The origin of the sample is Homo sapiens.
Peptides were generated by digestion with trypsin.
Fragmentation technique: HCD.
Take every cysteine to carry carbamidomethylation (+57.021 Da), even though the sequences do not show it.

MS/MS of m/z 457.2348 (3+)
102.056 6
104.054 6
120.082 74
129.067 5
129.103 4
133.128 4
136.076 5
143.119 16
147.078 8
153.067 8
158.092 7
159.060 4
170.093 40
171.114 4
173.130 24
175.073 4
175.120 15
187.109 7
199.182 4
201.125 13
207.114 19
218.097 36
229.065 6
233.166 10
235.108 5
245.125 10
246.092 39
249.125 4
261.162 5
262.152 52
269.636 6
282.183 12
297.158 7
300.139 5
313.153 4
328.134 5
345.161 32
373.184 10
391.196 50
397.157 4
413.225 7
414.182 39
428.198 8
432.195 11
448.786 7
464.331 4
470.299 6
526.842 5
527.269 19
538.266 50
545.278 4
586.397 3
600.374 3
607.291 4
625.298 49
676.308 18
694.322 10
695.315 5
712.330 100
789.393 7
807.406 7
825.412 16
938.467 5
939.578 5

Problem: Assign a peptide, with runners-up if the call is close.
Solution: NMVSILSSFESR (0.99)

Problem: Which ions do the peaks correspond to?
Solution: {"102.056": "imm. E", "104.054": "imm. M", "120.082": "imm. F", "147.078": "SS-CO internal", "158.092": "y1-NH3", "173.130": "SI-CO internal", "175.073": "SS internal", "175.120": "y1", "187.109": "VS internal", "201.125": "SI internal", "207.114": "SF-CO internal", "218.097": "a2", "229.065": "b2-NH3", "235.108": "SF internal", "245.125": "y2-NH3", "246.092": "b2", "262.152": "y2", "269.636": "y4²⁺", "313.153": "y5²⁺", "328.134": "b3-NH3", "345.161": "b3", "373.184": "y3-H2O", "391.196": "y3", "414.182": "b4-H2O", "432.195": "b4", "527.269": "b5-H2O", "538.266": "y4", "545.278": "b5", "607.291": "y5-H2O", "625.298": "y5", "694.322": "y6-H2O", "712.330": "y6", "807.406": "y7-H2O", "825.412": "y7"}

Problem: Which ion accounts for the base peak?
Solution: What appears at m/z 712.330 is y6, namely the last 6 residues (SSFESR), charge 1+.

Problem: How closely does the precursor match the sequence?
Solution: That is an error of +8.6 ppm, since the calculated m/z is 457.2309.